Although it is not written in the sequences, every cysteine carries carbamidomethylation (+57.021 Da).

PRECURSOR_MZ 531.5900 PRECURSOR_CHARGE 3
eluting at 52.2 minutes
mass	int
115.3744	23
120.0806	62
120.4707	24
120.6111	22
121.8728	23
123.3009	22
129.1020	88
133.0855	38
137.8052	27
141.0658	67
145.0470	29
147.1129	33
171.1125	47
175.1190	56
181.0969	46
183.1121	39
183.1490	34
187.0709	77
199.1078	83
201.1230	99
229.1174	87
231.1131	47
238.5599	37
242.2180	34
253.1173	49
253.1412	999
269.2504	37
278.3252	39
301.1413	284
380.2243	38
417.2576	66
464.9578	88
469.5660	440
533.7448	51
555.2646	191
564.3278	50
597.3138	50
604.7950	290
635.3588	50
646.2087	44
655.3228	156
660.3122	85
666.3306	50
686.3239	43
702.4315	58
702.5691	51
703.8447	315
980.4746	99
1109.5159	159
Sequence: ADPTVESEEAFKNR
Probability: 99%
Next best: none close
PTMs: none
Explained intensity: 41%
Bonds covered: 9 of 13
Neutral mass: 1591.748 Da
Residues the ladder does not order: A1-D2, S7-E9, K12-N13
Annotation:
175.1190,y1
417.2576,y3
564.3278,y4
635.3588,y5
980.4746,y8
1109.5159,y9
555.2646,y9^2
604.7950,y10^2
655.3228,y11^2
703.8447,y12^2
469.5660,y12^3
187.0709,b2
120.0806,imm(F)

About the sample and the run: Material from Homo sapiens was analysed. The protease used was trypsin. Fragmented using HCD.